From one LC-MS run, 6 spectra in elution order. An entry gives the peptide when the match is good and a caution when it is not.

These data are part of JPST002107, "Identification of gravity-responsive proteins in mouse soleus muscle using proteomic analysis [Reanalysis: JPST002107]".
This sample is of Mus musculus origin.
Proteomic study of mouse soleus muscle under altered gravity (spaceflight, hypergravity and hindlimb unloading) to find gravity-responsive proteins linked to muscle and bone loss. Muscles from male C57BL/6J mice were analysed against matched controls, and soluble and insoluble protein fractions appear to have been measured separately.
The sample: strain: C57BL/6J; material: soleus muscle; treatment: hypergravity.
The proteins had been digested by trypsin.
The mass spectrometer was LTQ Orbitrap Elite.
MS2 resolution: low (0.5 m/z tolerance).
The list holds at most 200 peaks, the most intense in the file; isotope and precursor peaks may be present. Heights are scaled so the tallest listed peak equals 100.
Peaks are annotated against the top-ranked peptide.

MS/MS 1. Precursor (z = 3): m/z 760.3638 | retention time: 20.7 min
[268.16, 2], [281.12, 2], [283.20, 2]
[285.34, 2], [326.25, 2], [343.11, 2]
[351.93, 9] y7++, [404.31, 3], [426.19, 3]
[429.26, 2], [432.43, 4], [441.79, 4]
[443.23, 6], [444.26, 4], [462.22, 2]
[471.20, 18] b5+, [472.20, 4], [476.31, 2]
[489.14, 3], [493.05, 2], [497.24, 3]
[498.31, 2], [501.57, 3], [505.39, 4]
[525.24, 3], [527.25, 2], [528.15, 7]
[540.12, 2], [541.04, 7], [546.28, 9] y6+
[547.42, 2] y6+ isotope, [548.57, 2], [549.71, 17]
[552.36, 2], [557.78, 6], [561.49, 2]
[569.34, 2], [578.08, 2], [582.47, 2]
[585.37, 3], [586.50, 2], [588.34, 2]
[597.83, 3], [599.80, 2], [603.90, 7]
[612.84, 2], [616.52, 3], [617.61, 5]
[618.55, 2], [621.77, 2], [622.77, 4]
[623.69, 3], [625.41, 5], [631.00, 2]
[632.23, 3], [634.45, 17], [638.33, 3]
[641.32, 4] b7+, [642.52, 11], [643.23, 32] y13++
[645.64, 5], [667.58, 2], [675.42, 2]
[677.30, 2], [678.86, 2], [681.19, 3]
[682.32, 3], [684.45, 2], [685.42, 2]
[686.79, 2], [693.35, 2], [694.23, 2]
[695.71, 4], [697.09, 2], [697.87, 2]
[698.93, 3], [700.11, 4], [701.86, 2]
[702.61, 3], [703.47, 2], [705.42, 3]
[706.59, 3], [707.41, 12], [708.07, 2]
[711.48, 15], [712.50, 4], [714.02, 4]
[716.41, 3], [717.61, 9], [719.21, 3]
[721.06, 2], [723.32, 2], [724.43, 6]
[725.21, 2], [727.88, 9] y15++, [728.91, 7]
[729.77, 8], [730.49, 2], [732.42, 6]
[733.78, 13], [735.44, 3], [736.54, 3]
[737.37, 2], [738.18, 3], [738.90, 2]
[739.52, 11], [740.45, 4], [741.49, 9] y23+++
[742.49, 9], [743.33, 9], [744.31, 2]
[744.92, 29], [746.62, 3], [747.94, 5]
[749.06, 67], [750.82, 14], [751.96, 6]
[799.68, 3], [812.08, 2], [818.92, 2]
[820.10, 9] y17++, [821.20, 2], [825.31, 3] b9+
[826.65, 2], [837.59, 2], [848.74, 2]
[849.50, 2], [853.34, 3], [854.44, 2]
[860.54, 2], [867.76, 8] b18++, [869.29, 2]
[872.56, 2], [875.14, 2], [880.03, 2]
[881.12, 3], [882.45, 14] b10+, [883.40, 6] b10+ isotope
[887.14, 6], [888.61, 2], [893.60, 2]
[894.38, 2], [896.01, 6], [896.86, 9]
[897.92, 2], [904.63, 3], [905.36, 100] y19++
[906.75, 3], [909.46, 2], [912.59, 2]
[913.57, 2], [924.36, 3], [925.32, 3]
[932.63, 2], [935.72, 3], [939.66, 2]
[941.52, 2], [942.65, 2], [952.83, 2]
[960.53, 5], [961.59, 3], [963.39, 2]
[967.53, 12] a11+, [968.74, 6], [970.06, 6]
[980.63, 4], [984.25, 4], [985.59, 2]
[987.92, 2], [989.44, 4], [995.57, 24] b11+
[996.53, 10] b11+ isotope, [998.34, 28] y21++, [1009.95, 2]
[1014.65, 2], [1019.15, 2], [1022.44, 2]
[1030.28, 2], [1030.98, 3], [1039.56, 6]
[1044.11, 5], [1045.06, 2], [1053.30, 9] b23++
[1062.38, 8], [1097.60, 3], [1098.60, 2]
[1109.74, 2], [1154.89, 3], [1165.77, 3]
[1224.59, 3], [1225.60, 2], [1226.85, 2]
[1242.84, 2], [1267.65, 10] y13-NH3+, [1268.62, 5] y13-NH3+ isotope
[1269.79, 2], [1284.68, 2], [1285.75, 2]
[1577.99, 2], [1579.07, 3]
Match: GARGEP(+15.99)GPSGLP(+15.99)GP(+15.99)P(+15.99)GERGGP(+15.99)GSR
Match confidence: moderate, 65%
Other candidates: anything else - very low, 35%

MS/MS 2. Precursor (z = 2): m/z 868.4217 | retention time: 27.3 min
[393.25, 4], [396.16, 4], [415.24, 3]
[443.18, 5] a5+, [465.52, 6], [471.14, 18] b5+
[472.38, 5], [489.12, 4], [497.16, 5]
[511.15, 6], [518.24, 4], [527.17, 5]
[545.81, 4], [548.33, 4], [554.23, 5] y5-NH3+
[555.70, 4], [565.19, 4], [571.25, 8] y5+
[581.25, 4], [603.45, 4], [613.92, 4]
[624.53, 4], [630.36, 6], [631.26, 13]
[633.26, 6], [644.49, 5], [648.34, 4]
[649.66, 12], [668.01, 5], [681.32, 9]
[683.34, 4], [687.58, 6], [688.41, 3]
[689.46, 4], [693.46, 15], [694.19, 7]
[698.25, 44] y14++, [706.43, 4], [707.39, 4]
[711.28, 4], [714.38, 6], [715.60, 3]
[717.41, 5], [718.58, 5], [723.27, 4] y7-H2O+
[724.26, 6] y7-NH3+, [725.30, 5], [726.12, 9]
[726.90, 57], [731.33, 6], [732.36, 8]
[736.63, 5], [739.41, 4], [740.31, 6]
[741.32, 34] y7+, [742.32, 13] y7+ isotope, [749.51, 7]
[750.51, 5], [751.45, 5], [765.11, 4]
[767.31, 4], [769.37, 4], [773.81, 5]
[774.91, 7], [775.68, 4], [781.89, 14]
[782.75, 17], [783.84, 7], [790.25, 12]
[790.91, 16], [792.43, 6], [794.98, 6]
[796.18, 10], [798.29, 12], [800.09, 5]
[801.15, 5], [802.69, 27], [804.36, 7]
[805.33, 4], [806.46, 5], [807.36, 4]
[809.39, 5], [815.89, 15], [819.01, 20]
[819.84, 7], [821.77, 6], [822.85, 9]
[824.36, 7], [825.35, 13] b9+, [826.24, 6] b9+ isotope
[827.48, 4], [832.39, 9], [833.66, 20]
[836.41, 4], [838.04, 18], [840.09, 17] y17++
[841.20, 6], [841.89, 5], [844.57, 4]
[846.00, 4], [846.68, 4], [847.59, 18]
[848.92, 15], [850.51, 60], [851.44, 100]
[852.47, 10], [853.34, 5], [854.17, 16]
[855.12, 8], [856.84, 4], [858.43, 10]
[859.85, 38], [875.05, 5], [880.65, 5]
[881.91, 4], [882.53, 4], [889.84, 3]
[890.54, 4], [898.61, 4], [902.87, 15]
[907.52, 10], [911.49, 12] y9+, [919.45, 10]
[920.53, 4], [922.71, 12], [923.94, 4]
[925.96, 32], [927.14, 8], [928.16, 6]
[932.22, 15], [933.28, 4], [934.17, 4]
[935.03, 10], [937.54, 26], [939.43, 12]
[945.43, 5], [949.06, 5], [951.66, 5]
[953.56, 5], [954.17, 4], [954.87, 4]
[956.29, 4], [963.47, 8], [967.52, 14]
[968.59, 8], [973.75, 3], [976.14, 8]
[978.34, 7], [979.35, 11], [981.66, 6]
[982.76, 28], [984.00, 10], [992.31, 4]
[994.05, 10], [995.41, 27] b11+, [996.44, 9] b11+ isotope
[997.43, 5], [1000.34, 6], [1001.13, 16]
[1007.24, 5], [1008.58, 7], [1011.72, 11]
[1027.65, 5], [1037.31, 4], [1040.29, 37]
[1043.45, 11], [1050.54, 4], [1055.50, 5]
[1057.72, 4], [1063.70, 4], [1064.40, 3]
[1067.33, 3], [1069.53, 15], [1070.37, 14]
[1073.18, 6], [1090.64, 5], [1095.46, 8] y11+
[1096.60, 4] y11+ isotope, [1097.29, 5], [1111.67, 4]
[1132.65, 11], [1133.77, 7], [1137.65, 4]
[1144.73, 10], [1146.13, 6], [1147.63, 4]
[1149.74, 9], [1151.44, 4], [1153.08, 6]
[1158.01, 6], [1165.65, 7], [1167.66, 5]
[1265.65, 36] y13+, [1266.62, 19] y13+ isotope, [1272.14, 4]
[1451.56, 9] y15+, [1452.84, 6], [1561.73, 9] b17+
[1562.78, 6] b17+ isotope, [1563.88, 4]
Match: GARGEP(+15.99)GPSGLP(+15.99)GPP(+15.99)GER
Match confidence: moderate, 70%
Other candidates: anything else - very low, 30%

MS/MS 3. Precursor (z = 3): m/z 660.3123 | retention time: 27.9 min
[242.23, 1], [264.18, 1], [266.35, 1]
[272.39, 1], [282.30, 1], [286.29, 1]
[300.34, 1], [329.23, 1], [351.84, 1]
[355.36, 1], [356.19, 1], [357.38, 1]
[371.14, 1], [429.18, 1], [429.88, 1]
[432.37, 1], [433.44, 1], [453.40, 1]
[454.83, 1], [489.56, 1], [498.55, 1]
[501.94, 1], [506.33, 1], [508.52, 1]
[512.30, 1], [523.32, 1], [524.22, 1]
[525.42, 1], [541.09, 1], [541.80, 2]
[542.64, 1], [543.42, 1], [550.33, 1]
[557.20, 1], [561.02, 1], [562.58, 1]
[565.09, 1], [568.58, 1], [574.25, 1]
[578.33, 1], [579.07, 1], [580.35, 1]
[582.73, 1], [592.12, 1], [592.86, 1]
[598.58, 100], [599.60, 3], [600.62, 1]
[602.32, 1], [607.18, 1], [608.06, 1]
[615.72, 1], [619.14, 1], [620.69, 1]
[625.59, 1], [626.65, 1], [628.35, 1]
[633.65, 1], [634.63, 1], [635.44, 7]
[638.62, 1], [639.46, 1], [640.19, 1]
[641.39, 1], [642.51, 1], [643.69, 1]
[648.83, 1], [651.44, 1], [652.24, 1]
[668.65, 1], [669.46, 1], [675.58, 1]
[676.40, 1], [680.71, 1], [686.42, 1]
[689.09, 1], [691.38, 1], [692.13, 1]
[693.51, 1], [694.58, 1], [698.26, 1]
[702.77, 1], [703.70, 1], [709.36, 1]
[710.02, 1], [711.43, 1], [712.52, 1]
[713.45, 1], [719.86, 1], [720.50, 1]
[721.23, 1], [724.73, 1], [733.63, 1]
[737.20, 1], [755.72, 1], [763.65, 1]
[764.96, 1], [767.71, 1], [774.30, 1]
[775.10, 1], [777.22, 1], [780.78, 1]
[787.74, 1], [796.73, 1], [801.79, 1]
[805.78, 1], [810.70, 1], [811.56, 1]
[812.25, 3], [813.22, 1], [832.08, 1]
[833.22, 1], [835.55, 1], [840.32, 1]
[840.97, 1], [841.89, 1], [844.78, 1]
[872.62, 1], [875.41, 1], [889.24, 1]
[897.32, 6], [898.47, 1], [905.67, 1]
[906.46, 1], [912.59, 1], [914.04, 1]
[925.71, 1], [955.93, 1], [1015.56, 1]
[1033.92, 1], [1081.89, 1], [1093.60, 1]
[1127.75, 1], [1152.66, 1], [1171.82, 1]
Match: unidentified

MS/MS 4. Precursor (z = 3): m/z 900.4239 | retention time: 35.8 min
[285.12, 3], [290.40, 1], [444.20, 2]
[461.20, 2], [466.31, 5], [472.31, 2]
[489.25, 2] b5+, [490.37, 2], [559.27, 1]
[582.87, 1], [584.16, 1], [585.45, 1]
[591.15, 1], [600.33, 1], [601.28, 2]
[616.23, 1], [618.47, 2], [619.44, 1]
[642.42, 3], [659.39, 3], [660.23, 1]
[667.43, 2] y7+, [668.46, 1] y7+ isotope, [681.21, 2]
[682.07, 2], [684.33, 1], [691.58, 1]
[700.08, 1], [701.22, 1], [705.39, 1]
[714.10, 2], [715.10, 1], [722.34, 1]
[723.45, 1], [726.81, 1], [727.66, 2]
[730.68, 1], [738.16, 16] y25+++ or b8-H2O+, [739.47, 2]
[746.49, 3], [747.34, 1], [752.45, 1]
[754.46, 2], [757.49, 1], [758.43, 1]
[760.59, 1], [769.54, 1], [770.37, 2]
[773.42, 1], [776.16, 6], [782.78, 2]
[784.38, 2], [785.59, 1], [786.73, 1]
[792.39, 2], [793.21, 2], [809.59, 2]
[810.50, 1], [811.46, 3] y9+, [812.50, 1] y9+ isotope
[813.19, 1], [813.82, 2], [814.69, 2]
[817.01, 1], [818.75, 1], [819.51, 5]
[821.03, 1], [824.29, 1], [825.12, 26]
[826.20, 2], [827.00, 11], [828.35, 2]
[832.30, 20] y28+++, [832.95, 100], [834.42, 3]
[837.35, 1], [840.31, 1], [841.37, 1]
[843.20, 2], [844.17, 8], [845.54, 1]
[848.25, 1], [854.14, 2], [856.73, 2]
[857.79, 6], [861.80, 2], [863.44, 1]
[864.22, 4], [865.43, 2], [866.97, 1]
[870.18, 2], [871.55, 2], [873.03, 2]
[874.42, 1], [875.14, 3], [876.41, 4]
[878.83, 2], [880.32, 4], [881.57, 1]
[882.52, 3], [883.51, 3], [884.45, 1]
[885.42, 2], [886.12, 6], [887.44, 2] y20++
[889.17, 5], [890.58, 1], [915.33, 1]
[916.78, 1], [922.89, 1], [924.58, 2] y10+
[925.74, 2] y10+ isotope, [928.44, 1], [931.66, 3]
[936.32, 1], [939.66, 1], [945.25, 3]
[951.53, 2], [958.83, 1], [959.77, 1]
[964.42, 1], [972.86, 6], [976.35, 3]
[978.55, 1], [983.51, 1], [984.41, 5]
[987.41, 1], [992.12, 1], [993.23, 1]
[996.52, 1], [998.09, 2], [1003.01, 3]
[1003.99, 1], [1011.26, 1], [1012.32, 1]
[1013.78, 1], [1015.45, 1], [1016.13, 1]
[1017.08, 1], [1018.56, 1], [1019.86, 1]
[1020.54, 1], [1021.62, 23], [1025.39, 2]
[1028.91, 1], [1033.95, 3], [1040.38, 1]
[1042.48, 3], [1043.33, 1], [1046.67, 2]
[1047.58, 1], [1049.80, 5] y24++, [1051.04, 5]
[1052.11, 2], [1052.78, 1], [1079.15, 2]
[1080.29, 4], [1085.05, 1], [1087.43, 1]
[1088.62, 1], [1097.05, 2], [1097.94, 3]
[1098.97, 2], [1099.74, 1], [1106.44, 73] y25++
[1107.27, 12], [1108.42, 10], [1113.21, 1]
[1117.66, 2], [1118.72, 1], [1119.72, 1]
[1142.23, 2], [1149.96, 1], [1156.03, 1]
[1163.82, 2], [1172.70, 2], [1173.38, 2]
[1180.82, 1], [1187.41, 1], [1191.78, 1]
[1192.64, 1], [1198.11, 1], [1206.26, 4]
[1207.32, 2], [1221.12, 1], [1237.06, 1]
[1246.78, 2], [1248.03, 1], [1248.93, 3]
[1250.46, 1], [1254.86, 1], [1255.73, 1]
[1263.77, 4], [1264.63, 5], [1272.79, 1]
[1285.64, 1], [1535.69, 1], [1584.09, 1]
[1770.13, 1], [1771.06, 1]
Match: GFP(+15.99)GNP(+15.99)GPP(+15.99)GSP(+15.99)GAAGHQGAIGSP(+15.99)GPAGPR
Match confidence: very low, 35%
Other candidates: anything else - moderate, 65%

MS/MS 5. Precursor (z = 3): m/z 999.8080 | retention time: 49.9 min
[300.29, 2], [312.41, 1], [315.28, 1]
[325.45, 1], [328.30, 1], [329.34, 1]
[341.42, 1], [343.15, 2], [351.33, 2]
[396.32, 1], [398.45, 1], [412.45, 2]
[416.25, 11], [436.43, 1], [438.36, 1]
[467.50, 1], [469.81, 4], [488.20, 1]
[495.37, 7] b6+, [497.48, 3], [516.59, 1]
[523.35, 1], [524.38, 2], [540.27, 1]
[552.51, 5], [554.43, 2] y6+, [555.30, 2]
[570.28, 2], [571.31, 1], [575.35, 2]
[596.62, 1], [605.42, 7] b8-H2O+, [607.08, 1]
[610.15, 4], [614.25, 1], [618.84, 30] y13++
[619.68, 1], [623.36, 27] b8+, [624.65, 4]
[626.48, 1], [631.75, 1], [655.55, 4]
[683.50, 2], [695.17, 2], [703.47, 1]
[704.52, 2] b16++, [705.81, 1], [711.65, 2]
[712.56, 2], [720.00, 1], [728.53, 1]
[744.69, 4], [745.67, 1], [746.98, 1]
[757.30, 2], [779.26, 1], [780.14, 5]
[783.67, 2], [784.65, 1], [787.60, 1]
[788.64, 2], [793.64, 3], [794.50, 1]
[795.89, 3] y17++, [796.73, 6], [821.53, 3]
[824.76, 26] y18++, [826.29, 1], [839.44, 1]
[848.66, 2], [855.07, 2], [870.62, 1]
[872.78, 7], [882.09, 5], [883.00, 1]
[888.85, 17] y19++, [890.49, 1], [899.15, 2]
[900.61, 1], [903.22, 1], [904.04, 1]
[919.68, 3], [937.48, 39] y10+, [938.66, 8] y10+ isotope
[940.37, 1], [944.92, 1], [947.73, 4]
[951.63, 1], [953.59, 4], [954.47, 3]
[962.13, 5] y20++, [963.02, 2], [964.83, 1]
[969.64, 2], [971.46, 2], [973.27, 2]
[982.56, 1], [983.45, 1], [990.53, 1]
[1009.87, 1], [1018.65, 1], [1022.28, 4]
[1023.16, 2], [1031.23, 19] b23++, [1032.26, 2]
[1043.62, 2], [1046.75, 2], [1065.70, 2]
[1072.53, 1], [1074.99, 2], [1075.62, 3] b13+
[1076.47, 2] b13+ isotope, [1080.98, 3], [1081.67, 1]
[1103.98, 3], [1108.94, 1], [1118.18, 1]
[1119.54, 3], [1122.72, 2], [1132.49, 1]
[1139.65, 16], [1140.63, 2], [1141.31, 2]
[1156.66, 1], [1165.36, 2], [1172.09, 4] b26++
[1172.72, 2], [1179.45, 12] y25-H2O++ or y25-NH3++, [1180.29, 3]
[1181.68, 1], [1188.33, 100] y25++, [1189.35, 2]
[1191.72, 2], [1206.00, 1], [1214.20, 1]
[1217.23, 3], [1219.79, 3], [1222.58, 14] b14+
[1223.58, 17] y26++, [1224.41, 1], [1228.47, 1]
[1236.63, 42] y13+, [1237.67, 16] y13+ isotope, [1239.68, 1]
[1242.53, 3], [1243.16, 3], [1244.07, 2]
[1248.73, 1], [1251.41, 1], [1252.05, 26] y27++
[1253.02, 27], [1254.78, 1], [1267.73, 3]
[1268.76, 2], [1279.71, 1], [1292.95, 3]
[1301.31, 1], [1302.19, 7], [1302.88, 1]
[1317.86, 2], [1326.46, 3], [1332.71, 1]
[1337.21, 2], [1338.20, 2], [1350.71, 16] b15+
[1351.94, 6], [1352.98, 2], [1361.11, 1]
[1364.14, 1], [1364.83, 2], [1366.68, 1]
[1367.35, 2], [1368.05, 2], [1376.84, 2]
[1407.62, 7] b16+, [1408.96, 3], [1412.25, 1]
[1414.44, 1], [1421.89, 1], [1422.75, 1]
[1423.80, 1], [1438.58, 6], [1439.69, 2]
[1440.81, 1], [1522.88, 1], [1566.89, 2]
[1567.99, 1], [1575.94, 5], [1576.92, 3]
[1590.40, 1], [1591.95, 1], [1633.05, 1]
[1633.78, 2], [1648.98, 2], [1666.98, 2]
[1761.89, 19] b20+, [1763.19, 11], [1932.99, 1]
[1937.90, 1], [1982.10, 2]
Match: GPP(+15.99)GAVGAP(+15.99)GPQGFQGPAGEP(+15.99)GEPGQTGPAGPR
Match confidence: low, 60%
Other candidates: GPP(+15.99)GAVGAPGP(+15.99)QGFQGPAGEP(+15.99)GEPGQTGPAGPR - very low, 5%; GPP(+15.99)GAVGAP(+15.99)GPQGFQGPAGEPGEP(+15.99)GQTGPAGPR - very low, 5%; anything else - very low, 30%

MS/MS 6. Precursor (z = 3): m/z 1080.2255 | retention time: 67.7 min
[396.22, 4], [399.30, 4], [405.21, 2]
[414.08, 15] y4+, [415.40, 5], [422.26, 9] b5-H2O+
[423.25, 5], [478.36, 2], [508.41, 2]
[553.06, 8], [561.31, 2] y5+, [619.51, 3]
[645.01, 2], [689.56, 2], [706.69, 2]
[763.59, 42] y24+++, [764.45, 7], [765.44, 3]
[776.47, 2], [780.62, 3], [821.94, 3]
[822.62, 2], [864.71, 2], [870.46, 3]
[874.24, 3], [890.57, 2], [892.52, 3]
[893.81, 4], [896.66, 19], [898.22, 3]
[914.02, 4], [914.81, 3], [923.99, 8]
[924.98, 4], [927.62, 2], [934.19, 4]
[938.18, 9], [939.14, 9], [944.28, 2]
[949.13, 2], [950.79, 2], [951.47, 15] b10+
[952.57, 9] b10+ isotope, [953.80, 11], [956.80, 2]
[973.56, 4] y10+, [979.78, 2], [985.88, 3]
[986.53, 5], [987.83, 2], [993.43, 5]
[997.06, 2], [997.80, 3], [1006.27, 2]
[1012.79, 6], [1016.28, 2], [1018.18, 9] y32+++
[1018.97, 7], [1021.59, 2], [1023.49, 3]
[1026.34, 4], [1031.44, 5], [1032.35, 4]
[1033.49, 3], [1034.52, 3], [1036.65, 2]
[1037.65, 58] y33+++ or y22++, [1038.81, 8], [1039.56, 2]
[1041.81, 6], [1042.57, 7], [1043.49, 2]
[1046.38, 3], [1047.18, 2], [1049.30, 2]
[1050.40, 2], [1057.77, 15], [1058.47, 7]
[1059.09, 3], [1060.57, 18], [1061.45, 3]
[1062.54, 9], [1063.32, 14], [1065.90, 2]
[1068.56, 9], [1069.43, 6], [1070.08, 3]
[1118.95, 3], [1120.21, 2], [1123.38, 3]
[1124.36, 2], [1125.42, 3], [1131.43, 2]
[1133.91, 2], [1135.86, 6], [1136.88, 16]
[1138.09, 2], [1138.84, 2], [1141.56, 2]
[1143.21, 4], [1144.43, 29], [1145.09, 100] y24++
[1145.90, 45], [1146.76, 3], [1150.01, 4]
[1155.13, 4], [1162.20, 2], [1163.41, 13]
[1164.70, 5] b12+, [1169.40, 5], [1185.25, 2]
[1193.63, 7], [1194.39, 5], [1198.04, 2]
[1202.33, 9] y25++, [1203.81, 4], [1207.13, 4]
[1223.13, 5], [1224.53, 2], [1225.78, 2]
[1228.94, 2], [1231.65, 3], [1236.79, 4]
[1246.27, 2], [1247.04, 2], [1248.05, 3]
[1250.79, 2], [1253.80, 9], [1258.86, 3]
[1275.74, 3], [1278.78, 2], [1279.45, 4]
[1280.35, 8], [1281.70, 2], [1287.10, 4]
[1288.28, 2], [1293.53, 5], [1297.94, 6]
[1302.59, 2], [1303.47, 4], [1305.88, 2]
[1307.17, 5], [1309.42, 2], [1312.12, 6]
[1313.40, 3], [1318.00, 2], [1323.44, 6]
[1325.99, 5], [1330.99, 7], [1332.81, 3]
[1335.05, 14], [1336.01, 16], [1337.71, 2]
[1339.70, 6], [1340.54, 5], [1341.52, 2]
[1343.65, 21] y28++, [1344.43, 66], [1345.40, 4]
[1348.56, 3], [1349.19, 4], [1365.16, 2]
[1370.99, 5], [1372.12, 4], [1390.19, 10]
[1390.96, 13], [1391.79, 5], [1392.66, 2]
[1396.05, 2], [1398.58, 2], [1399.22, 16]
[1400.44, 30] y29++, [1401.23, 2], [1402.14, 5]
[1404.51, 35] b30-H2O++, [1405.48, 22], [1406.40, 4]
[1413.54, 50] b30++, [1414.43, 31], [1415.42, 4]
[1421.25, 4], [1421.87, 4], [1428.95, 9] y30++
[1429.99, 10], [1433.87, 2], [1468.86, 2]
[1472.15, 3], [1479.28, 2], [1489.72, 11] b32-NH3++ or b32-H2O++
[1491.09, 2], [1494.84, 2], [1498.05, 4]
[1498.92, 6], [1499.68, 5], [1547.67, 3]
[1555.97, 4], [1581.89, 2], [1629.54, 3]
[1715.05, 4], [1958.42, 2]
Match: EGPVGLP(+15.99)GIDGRP(+15.99)GPIGPAGPRGEAGNIGFP(+15.99)GPK
Match confidence: very low, 35%
Other candidates: anything else - moderate, 65%